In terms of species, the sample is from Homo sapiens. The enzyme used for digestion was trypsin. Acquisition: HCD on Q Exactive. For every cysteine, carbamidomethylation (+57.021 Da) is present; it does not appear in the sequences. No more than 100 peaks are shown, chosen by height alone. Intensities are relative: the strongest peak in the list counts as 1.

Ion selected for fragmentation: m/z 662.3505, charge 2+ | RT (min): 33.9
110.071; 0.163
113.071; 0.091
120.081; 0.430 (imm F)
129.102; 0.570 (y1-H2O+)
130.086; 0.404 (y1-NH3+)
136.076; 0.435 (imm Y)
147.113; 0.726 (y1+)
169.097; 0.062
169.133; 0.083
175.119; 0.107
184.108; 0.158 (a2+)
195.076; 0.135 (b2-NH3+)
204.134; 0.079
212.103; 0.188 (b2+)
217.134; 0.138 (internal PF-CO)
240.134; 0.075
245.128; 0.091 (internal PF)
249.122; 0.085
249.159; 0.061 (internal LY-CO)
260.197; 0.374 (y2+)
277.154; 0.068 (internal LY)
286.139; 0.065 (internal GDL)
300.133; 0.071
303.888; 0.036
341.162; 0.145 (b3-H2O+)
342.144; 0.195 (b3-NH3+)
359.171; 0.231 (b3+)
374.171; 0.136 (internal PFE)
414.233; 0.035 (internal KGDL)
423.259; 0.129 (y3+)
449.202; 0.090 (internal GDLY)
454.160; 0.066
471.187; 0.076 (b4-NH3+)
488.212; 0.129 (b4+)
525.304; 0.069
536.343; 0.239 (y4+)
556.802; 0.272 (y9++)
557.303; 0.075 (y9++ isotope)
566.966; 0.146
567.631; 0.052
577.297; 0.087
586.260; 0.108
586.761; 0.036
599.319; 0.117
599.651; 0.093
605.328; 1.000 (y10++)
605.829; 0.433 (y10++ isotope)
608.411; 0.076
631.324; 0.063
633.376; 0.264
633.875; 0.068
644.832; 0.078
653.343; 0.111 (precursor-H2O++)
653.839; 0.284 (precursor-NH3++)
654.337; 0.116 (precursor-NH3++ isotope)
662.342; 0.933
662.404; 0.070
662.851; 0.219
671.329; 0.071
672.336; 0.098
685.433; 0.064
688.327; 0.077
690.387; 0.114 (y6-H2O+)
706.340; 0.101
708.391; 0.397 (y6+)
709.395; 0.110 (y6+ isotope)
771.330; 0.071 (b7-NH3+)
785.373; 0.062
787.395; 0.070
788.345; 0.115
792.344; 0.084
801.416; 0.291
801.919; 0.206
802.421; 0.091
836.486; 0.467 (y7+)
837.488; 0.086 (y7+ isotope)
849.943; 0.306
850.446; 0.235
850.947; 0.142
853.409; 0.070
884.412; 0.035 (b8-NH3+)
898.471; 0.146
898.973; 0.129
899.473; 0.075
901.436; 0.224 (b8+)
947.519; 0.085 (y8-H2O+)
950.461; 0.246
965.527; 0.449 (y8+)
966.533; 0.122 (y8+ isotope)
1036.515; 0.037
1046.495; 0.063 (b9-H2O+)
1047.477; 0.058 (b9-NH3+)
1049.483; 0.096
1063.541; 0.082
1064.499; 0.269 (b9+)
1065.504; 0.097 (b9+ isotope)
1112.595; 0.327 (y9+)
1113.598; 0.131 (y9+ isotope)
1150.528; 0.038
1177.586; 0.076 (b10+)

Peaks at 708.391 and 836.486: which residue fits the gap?
The difference is 128.095, which corresponds to lysine (K), residue mass 128.095.

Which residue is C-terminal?
K (lysine).

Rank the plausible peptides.
NPFEKGDLYIK [confident, 99%]